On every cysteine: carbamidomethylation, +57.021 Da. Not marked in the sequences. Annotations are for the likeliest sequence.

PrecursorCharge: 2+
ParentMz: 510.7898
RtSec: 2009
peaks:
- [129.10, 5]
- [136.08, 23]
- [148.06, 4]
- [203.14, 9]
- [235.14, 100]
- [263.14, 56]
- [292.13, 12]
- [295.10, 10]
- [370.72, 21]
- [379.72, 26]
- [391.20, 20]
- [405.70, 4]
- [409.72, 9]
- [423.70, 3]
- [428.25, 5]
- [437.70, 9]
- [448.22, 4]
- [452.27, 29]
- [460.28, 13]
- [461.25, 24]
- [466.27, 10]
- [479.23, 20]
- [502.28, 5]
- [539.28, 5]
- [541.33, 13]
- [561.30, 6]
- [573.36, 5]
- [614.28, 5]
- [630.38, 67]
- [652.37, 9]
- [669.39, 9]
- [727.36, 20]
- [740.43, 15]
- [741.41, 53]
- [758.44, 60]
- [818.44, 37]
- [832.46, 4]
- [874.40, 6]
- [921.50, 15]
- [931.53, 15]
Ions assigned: 203.14 -> y2, 460.28 -> y4, 573.36 -> y5, 630.38 -> y6, 758.44 -> y7, 379.72 -> y7++, 921.50 -> y8, 461.25 -> y8++, 263.14 -> b2, 391.20 -> b3, 448.22 -> b4, 561.30 -> b5, 818.44 -> b7, 409.72 -> b7++, 931.53 -> b8, 466.27 -> b8++, 740.43 -> y7-H2O, 741.41 -> y7-NH3, 370.72 -> y7-H2O++, 235.14 -> a2, 502.28 -> precursor-NH3++, 292.13 -> int. YQ, 428.25 -> int. GLKE, 136.08 -> imm Y
Suggested sequence: VYQGLKELA - secure, 99%
Molecular formula: C47H77N11O14; Explained intensity: 80%; Neutral mass: 1019.565 Da

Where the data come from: Sample details: run type: standard. Precursors were fragmented using HCD. Sample: chemically synthesised peptides.